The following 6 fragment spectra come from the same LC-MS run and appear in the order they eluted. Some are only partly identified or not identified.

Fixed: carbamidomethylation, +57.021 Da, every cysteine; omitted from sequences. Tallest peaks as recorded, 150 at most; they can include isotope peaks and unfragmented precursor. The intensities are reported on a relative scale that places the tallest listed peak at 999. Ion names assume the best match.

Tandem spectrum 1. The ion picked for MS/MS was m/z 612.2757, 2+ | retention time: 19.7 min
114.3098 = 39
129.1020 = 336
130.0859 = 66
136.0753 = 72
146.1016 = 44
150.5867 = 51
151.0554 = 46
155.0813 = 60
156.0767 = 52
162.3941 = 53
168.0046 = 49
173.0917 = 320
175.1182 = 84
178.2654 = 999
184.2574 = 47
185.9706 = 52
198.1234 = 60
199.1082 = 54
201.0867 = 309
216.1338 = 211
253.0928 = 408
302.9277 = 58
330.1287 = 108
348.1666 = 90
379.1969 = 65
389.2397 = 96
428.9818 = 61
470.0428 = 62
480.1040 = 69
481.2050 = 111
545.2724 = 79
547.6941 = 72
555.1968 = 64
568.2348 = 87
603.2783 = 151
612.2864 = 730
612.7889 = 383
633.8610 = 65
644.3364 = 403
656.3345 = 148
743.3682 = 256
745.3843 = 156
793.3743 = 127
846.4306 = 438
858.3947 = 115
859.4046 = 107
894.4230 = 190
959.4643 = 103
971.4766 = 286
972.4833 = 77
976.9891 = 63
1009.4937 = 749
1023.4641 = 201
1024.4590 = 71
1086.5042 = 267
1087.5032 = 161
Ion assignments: 129.10 y1-H2O, 173.09 a2, 201.09 b2, 1023.46 y8, 894.42 y7, 793.37 y6, 330.13 b3, 959.46 y8-CH4SO, 389.24 y3, 1024.46 y8 isotope, 130.09 y1-NH3
ID: AEETEQM[Oxidation]IEK, probability 0.90
Modifications: oxidation on M7
Mass error: -1.5 ppm
Matched intensity: 20%
Bond coverage: 4 of 9
Neutral mass: 1222.537 Da
Order taken from the database: A1-E2, E5-M7, I8-K10

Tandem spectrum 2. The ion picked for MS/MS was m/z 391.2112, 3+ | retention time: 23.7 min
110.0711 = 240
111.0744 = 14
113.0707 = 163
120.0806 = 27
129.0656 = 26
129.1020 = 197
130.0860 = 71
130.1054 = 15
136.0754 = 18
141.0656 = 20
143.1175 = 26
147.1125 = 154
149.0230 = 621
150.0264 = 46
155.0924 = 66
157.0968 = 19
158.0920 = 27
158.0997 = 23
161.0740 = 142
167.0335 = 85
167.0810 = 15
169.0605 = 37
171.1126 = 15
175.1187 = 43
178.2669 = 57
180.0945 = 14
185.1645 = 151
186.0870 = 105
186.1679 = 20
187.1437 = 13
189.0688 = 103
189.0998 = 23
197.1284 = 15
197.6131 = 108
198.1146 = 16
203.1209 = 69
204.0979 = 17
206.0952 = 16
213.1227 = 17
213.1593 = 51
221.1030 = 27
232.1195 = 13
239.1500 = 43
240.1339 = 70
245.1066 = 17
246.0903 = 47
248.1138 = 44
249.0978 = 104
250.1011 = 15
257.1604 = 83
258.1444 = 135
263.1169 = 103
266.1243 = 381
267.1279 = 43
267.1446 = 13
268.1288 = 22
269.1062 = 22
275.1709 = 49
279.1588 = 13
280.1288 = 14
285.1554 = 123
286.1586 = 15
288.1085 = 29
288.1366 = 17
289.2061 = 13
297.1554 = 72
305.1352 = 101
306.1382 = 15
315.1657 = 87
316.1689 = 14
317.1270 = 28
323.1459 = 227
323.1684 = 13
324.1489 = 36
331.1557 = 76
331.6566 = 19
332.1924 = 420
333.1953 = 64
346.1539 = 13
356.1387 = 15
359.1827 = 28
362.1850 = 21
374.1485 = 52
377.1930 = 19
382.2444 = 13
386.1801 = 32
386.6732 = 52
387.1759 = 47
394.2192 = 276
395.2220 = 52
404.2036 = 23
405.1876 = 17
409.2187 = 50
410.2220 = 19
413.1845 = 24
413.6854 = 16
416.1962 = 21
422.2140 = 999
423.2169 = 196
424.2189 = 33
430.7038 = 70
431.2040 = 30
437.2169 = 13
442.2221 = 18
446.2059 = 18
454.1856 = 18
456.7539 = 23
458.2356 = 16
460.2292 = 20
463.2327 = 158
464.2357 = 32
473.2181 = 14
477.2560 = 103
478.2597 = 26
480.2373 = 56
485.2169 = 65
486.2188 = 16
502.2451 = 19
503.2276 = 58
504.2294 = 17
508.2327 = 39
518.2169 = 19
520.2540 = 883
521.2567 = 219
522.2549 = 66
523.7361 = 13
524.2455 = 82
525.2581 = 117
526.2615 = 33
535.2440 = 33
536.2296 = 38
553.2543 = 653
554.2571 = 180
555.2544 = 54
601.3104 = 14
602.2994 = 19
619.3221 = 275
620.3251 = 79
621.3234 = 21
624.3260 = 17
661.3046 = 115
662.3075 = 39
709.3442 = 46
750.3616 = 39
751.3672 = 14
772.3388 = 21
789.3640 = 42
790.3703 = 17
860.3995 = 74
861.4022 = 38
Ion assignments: 110.07 H immonium, 185.16 a2, 661.30 y5, 524.25 y4, 331.16 y5++, 860.40 y7, 430.70 y7++, 480.24 y8++, 386.67 y6-NH3++, 213.16 b2, 409.22 y3, 387.18 y6-NH3++ isotope, 175.12 y1, 789.36 y6, 662.31 y5 isotope, 861.40 y7 isotope, 386.18 y6-H2O++, 431.20 y7++ isotope, 158.09 y1-NH3, 772.34 y6-NH3, 186.17 a2 isotope, 331.66 y5++ isotope, 410.22 y3 isotope, 136.08 Y immonium, 790.37 y6 isotope, 111.07 H immonium isotope
ID: VLVAQHDAYR, probability 0.90
Modifications: none
Mass error: -2.4 ppm
Matched intensity: 12%
Bond coverage: 7 of 9
Neutral mass: 1170.612 Da
Order taken from the database: V1-L2, A8-Y9

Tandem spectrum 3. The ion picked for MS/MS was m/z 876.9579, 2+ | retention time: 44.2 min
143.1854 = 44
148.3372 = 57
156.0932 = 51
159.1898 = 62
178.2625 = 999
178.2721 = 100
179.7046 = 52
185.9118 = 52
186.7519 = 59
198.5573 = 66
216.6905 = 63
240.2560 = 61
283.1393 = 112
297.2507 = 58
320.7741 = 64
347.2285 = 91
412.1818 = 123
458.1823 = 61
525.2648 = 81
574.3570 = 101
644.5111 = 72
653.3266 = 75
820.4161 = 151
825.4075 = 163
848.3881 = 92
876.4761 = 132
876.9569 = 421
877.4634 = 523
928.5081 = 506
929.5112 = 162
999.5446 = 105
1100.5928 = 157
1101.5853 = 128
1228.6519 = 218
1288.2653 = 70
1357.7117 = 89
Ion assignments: 877.46 precursor++ isotope, 928.51 y10, 876.96 precursor++, 1228.65 y14, 825.41 b9, 929.51 y10 isotope, 1100.59 y12, 820.42 y18++, 412.18 int PGQE, 283.14 int PGQ, 999.54 y11, 574.36 y6, 347.23 y3, 525.26 b5, 653.33 b7
ID: LPGQEGATAPGEAGAVSLK, probability 0.90
Modifications: none
Mass error: -2.4 ppm
Matched intensity: 55%
Bond coverage: 7 of 18
Neutral mass: 1751.901 Da
Order taken from the database: P2-E5, G6-A7, P10-A13, G14-V16, S17-K19

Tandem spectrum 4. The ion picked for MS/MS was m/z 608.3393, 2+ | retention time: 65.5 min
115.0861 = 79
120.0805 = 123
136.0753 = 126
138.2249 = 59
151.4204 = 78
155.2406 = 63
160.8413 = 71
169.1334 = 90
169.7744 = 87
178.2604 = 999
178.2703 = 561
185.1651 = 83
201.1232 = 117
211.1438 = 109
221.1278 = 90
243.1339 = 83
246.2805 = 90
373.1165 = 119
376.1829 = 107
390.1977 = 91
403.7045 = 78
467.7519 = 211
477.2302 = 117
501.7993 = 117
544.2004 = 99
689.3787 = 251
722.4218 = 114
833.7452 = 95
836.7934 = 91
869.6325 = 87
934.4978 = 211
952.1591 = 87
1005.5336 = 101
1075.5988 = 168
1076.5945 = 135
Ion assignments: 467.75 y8++, 934.50 y8, 120.08 F immonium, 722.42 y6, 211.14 b2, 1005.53 y9
ID: LPAPDFSLSLR, probability 0.90
Modifications: none
Mass error: -1.5 ppm
Matched intensity: 17%
Bond coverage: 3 of 10
Neutral mass: 1214.664 Da
Order taken from the database: L1-P2, P4-D5, F6-R11

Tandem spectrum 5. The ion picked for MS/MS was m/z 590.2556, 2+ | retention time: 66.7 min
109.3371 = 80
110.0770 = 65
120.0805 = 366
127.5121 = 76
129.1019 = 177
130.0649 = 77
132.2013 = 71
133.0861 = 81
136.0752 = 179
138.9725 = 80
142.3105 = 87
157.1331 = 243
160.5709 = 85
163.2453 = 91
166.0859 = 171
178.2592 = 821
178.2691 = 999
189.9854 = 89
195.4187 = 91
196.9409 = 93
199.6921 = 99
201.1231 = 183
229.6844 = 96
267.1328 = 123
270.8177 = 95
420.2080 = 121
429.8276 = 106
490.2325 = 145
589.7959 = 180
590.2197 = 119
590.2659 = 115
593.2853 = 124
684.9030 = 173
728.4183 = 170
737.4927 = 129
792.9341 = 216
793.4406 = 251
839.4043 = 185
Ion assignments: none made
ID: KNCSEEEQR, probability 0.60
Neutral mass: 1178.497 Da

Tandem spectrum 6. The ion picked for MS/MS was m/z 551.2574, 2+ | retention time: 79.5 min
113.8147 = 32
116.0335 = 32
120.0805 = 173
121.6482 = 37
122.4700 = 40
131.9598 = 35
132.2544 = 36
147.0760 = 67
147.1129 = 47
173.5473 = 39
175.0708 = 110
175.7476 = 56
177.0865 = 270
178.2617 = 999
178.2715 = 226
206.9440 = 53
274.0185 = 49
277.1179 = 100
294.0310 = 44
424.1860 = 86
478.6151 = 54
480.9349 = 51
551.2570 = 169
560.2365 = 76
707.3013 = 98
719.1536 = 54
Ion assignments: none made
ID: no peptide assigned
Neutral mass: 1100.500 Da

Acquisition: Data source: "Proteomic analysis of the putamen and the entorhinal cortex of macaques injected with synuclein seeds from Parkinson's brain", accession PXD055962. Sample details: organism: Papio (baboon). The enzyme used for digestion was trypsin. Tandem mass spectra were obtained on Orbitrap Fusion Lumos by means of HCD fragmentation.